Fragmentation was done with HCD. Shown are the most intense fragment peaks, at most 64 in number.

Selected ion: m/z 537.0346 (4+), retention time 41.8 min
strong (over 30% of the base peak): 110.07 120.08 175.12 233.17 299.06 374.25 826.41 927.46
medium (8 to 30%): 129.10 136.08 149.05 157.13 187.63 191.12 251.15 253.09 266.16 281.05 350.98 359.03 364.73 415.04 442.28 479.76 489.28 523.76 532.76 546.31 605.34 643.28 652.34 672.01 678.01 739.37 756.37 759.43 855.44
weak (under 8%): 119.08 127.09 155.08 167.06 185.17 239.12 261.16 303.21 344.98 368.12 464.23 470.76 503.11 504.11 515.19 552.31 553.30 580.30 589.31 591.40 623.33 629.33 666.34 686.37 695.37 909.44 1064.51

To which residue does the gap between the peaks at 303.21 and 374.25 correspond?
The spacing of 71.04 matches alanine (A), whose residue mass is 71.04.

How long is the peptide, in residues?
Residues: 18.

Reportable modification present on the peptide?
The answer is no.

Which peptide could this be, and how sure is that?
- LFDDHKLVLHTSSYDAKR (99%)

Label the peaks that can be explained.
  110.07 imm H
  120.08 imm F
  136.08 imm Y
  175.12 y1
  187.63 y3²⁺
  233.17 a2
  239.12 int HT
  251.15 int LH
  253.09 int DH
  261.16 b2
  266.16 int HK
  303.21 y2
  368.12 int DDH
  374.25 y3
  464.23 y8²⁺
  489.28 y4
  515.19 int FDDH
  523.76 y9-H2O²⁺
  532.76 y9²⁺
  552.31 y14³⁺
  580.30 y10-H2O²⁺
  589.31 y10²⁺
  652.34 y5
  678.01 y17³⁺
  686.37 y12-H2O²⁺
  695.37 y12²⁺
  739.37 y6
  756.37 b6
  759.43 y13²⁺
  826.41 y7
  909.44 y8-H2O
  927.46 y8
  1064.51 y9

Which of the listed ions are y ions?
y1, y2, y3, y4, y5, y6, y7, y8, y9, y10, y12, y13, y14 and y17.

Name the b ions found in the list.
b2 and b6.

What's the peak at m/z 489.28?
The m/z 489.28 peak is y4, meaning the last 4 residues (DAKR), charge 1+.

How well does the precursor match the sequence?
The deviation from the calculated m/z of 537.0326 is +3.7 ppm.